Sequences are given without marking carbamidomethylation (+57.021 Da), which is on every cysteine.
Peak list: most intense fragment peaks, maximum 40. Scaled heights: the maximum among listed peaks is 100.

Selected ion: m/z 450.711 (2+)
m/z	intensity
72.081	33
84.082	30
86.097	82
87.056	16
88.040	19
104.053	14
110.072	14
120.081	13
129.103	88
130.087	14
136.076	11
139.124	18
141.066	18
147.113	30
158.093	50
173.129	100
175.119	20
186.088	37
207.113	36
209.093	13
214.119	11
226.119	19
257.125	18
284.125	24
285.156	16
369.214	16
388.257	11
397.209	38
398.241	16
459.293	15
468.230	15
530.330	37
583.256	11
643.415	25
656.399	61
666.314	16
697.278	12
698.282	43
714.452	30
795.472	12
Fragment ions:
y1+	147.113
y6+	666.314
y1-H2O+	129.103
y1-NH3+	130.087
a2+	207.113
Imm-K-NH3	84.082
Imm-M	104.053
Imm-F	120.081
First choice: SFTAMSEK
Estimated probability: 90%
Bond coverage: 2 of 7
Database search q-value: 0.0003
Observed mass: 899.407 Da
Probably mixed in: NAALAAAAVK, charge 2, m/z 450.27; its peaks: b2+ 186.088, b3+ 257.125, y4+ 388.257, y5+ 459.293, y6+ 530.330, y7+ 643.415, y8+ 714.452

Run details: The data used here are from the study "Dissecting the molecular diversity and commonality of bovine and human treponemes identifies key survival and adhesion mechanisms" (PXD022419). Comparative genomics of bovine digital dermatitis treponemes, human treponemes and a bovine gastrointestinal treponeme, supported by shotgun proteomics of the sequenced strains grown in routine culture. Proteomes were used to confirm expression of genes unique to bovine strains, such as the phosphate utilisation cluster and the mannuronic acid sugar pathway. Digested with trypsin. Instrument of acquisition: Q Exactive.